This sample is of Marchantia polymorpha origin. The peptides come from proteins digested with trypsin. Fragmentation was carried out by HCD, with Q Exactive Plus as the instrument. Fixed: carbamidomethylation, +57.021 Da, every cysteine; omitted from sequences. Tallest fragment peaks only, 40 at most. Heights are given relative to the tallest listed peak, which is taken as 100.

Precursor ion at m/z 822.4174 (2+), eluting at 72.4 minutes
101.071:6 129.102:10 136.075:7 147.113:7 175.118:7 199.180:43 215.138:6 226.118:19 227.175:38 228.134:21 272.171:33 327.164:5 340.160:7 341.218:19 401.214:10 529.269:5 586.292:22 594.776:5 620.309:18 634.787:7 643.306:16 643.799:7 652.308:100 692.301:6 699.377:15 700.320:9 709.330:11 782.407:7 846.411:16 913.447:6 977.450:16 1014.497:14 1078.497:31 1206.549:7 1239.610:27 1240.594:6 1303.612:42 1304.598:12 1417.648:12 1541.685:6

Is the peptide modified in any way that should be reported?
Yes, it carries oxidation on M8.

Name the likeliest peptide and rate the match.
LINPQTMM(+15.99)LGQEPR
Conf.: 98%

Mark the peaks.
652.308 y11(2+) | 199.180 a2 | 1303.612 y11 | 227.175 b2 | 272.171 y2 | 1078.497 y9 | 1239.610 y11-64 | 586.292 y5 | 228.134 int. IN | 226.118 int. PQ | 341.218 b3 | 620.309 y11-64(2+) | 643.306 y11-18(2+) | 846.411 y7 | 977.450 y8 | 699.377 y6 | 1014.497 y9-64 | 1417.648 y12 | 709.330 y12(2+) | 401.214 y3 | 700.320 y12-18(2+) | 1206.549 y10 | 643.799 y11-17(2+) | 340.160 int. NPQ | 175.118 y1 | 913.447 y8-64 | 101.071 Q immonium | 327.164 int. PQT | 529.269 y4 | 594.776 y10-18(2+)

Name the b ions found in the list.
b2 and b3.

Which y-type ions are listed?
y1, y2, y3, y4, y5, y6, y7, y8, y9, y10, y11 and y12.